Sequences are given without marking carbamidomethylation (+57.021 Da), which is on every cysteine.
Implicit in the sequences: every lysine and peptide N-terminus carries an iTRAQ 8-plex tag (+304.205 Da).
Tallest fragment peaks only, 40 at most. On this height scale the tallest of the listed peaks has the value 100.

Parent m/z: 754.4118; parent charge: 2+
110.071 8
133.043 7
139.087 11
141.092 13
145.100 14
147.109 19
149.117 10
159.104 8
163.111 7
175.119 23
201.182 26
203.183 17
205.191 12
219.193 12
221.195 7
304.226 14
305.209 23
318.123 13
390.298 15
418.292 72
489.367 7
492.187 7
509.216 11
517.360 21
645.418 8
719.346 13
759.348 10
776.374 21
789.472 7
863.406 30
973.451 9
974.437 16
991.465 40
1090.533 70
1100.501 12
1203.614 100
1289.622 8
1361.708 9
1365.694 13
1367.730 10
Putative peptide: LVQSGPLSSCR (confidence 99%)
Chemical formula: C56[13C]7H110N19[15N]O20S | Monoisotopic mass: 1506.8131 Da | Precursor mass error: -2.7 ppm | Intensity explained: 53% | Bonds covered: 7 of 10 | Observed mass: 1506.809 Da
Explained peaks:
133.043 imm C(cam)
175.119 y1
318.123 y2-17
390.298 a1
418.292 b1
489.367 a2
492.187 y4-17
509.216 y4
517.360 b2
645.418 b3
719.346 y6
759.348 y7-17
776.374 y7
789.472 b5
863.406 y8
973.451 y9-18
974.437 y9-17
991.465 y9
1090.533 y10

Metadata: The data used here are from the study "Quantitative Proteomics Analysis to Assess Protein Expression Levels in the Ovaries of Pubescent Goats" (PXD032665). The biological material was derived from Capra hircus. Sample conditions: strain: Anhui white goat; material: ovary; itraq mix: prepubertal and pubertal ovaries. The proteins had been digested by trypsin. Acquired on Q Exactive HF.